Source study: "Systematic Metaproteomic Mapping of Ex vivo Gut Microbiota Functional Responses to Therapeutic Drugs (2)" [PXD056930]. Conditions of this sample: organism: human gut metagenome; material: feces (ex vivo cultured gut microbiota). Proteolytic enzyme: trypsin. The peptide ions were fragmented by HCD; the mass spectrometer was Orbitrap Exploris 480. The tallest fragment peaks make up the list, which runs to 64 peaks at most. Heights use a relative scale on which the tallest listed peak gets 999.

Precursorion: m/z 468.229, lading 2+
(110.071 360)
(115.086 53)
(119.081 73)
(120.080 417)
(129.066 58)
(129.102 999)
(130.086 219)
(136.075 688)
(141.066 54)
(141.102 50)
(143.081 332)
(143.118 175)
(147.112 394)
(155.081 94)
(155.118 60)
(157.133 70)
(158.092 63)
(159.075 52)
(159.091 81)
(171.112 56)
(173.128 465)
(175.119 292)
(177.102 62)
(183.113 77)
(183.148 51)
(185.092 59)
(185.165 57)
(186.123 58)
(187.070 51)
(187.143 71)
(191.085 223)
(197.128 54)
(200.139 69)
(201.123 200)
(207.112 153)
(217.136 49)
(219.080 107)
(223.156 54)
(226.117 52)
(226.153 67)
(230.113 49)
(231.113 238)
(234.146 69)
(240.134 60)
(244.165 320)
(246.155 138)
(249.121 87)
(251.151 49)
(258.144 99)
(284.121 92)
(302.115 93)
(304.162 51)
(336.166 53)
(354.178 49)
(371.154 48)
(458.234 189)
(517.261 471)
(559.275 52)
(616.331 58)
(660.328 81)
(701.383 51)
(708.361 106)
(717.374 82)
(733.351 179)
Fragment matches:
y1 +K	147.112
y2 +S	234.146
y5 +PGE	517.261
y6 +V	616.331
y7 +T	717.374
b2 +SM	219.080
y1-H2O	129.102
y1-NH3	130.086
b3-H2O	302.115
a2	191.085
Peptide: SMTVPGESK (99%)
Chemical formula: C38H66N10O15S
Calculated mass: 934.4430 Da
Matched intensity: 29%
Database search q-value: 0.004
Neutral mass: 934.443 Da